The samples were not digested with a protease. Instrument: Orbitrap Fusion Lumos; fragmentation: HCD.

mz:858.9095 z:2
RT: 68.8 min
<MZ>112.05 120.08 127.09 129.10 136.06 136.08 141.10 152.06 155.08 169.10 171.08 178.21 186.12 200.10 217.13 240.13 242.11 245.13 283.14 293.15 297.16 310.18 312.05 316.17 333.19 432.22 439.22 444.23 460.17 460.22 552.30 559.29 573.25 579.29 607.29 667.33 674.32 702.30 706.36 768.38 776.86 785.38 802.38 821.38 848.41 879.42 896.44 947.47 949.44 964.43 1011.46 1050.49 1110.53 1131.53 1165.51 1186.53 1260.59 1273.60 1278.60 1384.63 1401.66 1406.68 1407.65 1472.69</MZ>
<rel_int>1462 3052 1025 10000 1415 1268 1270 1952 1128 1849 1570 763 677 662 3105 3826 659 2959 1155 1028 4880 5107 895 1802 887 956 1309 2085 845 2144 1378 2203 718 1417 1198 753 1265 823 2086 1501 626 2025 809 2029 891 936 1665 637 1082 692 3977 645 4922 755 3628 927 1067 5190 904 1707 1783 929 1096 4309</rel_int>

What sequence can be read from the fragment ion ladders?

Precursor record: m/z 858.9095 | charge 2+ | neutral mass 1715.804 Da.

In the y series, reading runs from the C-terminus and begins at water plus a proton (19.018):
y2 310.18: +291.16 = a gap, perhaps K + Y
y3 439.22: +129.04 = E
y4 552.30: +113.08 = L/I
y5 667.33: +115.03 = D
y6 768.38: +101.05 = T
y7 896.44: +128.06 = Q
y8 1011.46: +115.02 = D
y9 1110.53: +99.07 = V
y10 1273.60: +163.07 = Y
y11 1401.66: +128.06 = Q
y12 1472.69: +71.03 = A
Mass difference, last y ion to MH+: 244.12 = a gap, perhaps F + P, or L/I + M

We read the b series from the N-terminus, starting from a proton (1.007):
b2 245.13: +244.12 = a gap, perhaps F + P, or L/I + M
b3 316.17: +71.04 = A
b4 444.23: +128.06 = Q
b5 607.29: +163.06 = Y
b6 706.36: +99.07 = V
b7 821.38: +115.02 = D
b8 949.44: +128.06 = Q
b9 1050.49: +101.05 = T
b10 1165.51: +115.02 = D
b11 1278.60: +113.09 = L/I
b12 1407.65: +129.05 = E
Mass difference, last b ion to MH+ minus H2O: 291.15 = a gap, perhaps K + Y

The steps fix {244.12}AQYVDQTDLE{291.16}, where a mass stands for residues that they leave open. I and L are not distinguished.

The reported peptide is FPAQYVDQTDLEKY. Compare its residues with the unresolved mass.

244.12: FP, 244.121 by calculation
291.16: KY, 291.158 by calculation
Its calculated mass is 1715.804 Da, and the precursor gives 1715.804.

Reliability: 99%
Ion assignments:
310.18	y2
439.22	y3
552.30	y4
667.33	y5
768.38	y6
896.44	y7
1011.46	y8
1110.53	y9
1273.60	y10
1401.66	y11
1472.69	y12
785.38	y13 2+
245.13	b2
316.17	b3
444.23	b4
607.29	b5
706.36	b6
821.38	b7
949.44	b8
1050.49	b9
1165.51	b10
1278.60	b11
1407.65	b12
293.15	y2-NH3
879.42	y7-NH3
1384.63	y11-NH3
776.86	y13-NH3 2+
1260.59	b11-H2O
217.13	a2
579.29	a5
141.10	internal PA-CO
169.10	internal PA
200.10	internal AQ
297.16	internal PAQ
460.17	internal DQTD
460.22	internal PAQY
559.29	internal PAQYV
674.32	internal PAQYVD
120.08	imm F
136.08	imm Y